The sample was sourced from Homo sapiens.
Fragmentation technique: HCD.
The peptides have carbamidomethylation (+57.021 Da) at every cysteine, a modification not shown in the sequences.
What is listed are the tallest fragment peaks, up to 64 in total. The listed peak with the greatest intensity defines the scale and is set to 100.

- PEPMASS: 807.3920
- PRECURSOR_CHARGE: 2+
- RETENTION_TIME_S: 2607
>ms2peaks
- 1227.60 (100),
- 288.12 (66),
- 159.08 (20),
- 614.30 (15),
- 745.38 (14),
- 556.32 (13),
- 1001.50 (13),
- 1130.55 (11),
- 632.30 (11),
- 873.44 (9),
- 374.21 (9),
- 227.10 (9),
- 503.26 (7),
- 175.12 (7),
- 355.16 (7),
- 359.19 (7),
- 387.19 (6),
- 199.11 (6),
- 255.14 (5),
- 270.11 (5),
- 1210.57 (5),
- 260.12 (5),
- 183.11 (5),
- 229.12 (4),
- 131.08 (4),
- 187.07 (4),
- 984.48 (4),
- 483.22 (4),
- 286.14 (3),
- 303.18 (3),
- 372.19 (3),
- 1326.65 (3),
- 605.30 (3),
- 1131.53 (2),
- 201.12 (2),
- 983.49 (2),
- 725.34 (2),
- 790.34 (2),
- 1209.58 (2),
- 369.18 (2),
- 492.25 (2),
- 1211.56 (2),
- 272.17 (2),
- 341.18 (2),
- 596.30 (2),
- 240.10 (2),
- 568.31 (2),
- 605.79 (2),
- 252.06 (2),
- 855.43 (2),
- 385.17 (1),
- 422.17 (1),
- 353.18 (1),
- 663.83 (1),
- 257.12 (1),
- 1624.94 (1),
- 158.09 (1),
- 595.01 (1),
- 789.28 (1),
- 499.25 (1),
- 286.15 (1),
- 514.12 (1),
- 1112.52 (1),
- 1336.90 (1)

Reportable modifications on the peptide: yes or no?
No reportable modification.

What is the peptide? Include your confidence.
TGEVPEQQLEEAQR
How sure: 99%

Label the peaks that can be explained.
131.08 (a2) | 158.09 (y1-NH3) | 159.08 (b2) | 175.12 (y1) | 187.07 (internal-GE) | 199.11 (internal-PE-CO) | 201.12 (internal-EV-CO) | 227.10 (internal-PE) | 229.12 (internal-EV) | 257.12 (internal-QQ) | 260.12 (a3) | 270.11 (b3-H2O) | 286.14 (internal-GEV) | 286.15 (y2-NH3) | 288.12 (b3) | 303.18 (y2) | 355.16 (internal-PEQ) | 359.19 (a4) | 369.18 (b4-H2O) | 374.21 (y3) | 387.19 (b4) | 483.22 (internal-PEQQ) | 492.25 (y8-H2O++) | 499.25 (internal-EQQL) | 503.26 (y4) | 596.30 (internal-PEQQL) | 605.30 (y10-H2O++) | 605.79 (y10-NH3++) | 614.30 (y10++) | 632.30 (y5) | 663.83 (y11++) | 725.34 (internal-PEQQLE) | 745.38 (y6) | 855.43 (y7-H2O) | 873.44 (y7) | 983.49 (y8-H2O) | 984.48 (y8-NH3) | 1001.50 (y8) | 1130.55 (y9) | 1209.58 (y10-H2O) | 1210.57 (y10-NH3) | 1227.60 (y10)

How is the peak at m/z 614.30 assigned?
The ion y10++ accounts for m/z 614.30: the last 10 residues (PEQQLEEAQR), charge 2+.